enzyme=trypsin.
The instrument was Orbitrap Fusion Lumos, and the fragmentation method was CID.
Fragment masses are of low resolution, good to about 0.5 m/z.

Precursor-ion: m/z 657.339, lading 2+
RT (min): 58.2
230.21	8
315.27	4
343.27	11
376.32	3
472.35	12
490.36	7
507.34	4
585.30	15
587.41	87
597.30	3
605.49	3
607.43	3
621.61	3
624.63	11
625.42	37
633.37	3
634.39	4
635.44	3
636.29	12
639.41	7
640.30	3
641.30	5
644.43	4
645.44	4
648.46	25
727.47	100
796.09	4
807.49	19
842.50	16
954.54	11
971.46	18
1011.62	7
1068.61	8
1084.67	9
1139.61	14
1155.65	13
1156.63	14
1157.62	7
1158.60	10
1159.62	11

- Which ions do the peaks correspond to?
  507.34 y5; 727.47 y7; 842.50 y8; 971.46 y9; 472.35 b2; 587.41 b3; 644.43 b4; 807.49 b5; 954.54 b6; 1011.62 b7; 1068.61 b8; 1139.61 b9; 490.36 y5-NH3; 315.27 a1; 343.27 b1 or y4-NH3; 648.46 precursor-H2O^2+

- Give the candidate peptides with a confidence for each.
  (+229.16)-LEDGYFGGAR, 0.99

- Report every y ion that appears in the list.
  y5, y7, y8 and y9.

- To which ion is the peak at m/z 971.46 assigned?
  What appears at m/z 971.46 is y9, namely the last 9 residues (EDGYFGGAR), charge 1+.

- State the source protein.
  Phosphorylase b kinase regulatory subunit alpha, liver isoform (PHKA2, P46019), residues 589 to 598.

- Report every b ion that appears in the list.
  b2, b3, b4, b5, b6, b7, b8 and b9.